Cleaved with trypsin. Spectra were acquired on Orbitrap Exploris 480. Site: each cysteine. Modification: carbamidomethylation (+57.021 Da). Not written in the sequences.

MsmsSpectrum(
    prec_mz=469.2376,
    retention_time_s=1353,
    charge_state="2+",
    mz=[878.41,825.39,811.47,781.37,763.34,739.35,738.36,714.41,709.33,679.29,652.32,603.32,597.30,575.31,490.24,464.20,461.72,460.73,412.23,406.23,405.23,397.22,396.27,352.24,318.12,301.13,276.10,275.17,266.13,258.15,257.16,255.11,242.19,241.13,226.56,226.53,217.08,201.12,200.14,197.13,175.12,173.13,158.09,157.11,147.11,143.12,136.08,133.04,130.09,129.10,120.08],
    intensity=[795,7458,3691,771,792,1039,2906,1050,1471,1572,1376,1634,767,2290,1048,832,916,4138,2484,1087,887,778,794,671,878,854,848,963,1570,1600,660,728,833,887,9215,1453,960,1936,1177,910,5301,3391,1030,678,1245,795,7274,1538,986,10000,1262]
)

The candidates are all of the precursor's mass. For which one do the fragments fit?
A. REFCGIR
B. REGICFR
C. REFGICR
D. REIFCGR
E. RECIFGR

C.

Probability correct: 98%
Fragment ions:
imm. F 120.08
imm. C(cam) 133.04
y1-H2O 157.11
y1-NH3 158.09
y1 175.12
y2-NH3 318.12
a3 405.23
precursor-NH3++ 460.73
b4 490.24
b5 603.32
y5 652.32
b6 763.34
y6 781.37